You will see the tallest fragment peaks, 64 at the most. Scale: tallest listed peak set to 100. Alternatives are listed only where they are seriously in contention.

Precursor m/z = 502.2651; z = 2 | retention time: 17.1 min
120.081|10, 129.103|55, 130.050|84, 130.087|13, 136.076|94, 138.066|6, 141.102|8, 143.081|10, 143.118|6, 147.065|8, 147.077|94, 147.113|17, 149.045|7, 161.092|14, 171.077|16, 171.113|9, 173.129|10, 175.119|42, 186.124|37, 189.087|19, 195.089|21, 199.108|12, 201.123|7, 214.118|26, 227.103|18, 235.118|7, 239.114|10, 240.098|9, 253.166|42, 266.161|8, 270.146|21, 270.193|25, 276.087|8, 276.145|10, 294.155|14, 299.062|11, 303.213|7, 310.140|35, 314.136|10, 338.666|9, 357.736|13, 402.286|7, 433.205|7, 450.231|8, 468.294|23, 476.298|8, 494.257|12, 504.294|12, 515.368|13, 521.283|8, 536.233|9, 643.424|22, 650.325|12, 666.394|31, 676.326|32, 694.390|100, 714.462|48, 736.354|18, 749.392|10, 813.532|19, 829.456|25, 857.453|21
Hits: {"IRPTPEYQ": "fairly high, 95%"}
PTMs: none; Precursor mass error: +2.2 ppm; Explained intensity: 44%; Cleavages seen: 4 of 7; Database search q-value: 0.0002; Protein: Alkyldihydroxyacetonephosphate synthase, peroxisomal (Agps, Q8C0I1); Species: Mus musculus; Observed mass: 1002.516 Da; Termini: one end was not made by the enzyme
Fragment annotation: b6 at 694.390, imm. Y at 136.076, y1 at 147.077, y1-NH3 at 130.050, b2-NH3 at 253.166, y2 at 310.140, a6 at 666.394, a7 at 829.456, b2 at 270.193, b4 at 468.294, b7 at 857.453, y4 at 536.233

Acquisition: Organism(s): Mus musculus. Conditions of this sample: material: kidney mitochondrial membranes; genotype: wild type; health: healthy; time: age 4-5 weeks. Enzyme used for proteolysis: trypsin. How were the spectra acquired? On Q Exactive HF, using HCD.